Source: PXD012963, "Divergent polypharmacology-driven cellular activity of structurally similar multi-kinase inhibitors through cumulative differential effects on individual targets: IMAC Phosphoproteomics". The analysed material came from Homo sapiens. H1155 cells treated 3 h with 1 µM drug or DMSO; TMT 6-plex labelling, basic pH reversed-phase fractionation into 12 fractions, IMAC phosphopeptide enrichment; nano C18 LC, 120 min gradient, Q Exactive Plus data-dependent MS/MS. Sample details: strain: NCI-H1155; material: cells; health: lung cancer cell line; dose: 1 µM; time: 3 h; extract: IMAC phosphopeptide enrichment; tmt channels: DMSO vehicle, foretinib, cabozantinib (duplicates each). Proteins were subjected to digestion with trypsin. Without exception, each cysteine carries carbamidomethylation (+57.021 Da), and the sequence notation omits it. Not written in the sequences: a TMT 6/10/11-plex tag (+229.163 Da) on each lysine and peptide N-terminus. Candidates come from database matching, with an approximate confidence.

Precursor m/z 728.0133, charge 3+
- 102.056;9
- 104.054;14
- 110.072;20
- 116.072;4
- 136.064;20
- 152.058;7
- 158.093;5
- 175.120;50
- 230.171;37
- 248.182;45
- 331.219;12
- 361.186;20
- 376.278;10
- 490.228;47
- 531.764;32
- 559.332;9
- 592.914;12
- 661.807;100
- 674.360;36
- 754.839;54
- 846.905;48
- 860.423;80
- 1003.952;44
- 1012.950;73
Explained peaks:
y1: 175.12
y3: 361.19
y4: 490.23
y9²⁺: 531.76
y11²⁺: 661.81
y13²⁺: 754.84
b1: 331.22
b3: 559.33
b4: 674.36
b6: 860.42
b13²⁺: 846.91
y1-NH3: 158.09
immonium E: 102.06
immonium M: 104.05
tag ion: 230.17
Best match: TVEDADMELTSRDEGER [very high, 99%]
Chemical formula: C84[13C]4H145N24[15N]O37S | Monoisotopic mass: 2181.0058 Da | Bonds covered: 8 of 16 | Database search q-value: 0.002 | Source protein: Anaphase-promoting complex subunit 5 (ANAPC5, Q9UJX4) | Stretches of unproven order: V2-E3, A5-D6, M7-E8, L9-D13, G15-E16